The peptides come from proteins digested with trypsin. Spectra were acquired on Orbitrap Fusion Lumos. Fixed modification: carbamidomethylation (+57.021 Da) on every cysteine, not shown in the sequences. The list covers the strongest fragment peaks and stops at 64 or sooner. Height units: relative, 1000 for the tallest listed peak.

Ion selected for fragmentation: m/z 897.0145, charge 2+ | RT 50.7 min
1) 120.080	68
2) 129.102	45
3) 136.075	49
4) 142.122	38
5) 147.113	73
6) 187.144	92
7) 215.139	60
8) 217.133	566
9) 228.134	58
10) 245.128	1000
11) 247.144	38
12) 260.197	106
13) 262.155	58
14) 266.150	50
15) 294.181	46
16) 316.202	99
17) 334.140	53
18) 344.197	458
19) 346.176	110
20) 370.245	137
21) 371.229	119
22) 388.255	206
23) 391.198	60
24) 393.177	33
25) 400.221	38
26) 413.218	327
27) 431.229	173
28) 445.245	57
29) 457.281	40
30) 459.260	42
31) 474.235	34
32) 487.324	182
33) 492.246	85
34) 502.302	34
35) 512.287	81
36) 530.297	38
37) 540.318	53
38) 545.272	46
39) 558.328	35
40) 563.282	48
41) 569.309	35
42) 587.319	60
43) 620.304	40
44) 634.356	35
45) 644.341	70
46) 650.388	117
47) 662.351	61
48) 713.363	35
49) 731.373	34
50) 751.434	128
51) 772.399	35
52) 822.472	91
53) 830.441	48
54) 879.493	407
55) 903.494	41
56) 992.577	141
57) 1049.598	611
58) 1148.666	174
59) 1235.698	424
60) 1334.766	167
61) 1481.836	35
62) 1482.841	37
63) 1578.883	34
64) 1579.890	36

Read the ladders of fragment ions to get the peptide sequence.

A neutral mass of 1792.014 Da follows from the precursor at m/z 897.0145 with charge 2+.

y-ion series, C-terminus onward, starting at 19.018 (water plus a proton):
y1 147.113: +128.095 = K
y2 260.197: +113.084 = L/I
y3 388.255: +128.058 = Q
y4 487.324: +99.069 = V
y5 650.388: +163.064 = Y
y6 751.434: +101.046 = T
y7 822.472: +71.038 = A
y8 879.493: +57.021 = G
y9 992.577: +113.084 = L/I
y10 1049.598: +57.021 = G
y11 1148.666: +99.068 = V
y12 1235.698: +87.032 = S
y13 1334.766: +99.068 = V
y14 1481.836: +147.070 = F
y15 1578.883: +97.047 = P
Step from the final y ion to the whole peptide (MH+): 214.14 = a gap consistent with L/I + T

Start at 1.007 (a proton) and follow the b series from the N-terminus:
b2 215.139: +214.132 = a gap consistent with L/I + T
b4 459.260: +244.121 = a gap consistent with F + P, or L/I + M
b5 558.328: +99.068 = V

Combined: <214.132>PFVSVGLGATYVQLK. These steps give only the mass of each gap. L is written for L/I.

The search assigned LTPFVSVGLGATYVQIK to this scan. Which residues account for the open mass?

214.132 Da is LT, whose residues add up to 214.132.
Its calculated mass is 1792.013 Da, and the precursor gives 1792.014.

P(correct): 99%
Labelled peaks: y1+ 147.11; y2+ 260.20; y3+ 388.26; y4+ 487.32; y5+ 650.39; y6+ 751.43; y7+ 822.47; y8+ 879.49; y9+ 992.58; y10+ 1049.60; y11+ 1148.67; y12+ 1235.70; y13+ 1334.77; y14+ 1481.84; y15+ 1578.88; b2+ 215.14; b4+ 459.26; b5+ 558.33; y1-H2O+ 129.10; y3-H2O+ 370.25; y3-NH3+ 371.23; b3-H2O+ 294.18; b5-H2O+ 540.32; a2+ 187.14; int PF-CO 217.13; int VQ 228.13; int PF 245.13; int FV 247.14; int PFV 344.20; int TPF 346.18; int YVQ 391.20; int GATY 393.18; int PFVS 431.23; int TPFV 445.25; int TYVQ 492.25; int PFVSV 530.30; int PFVSVG 587.32; Imm-F 120.08; Imm-Y 136.08; y14+ M+1 1482.84; y15+ M+1 1579.89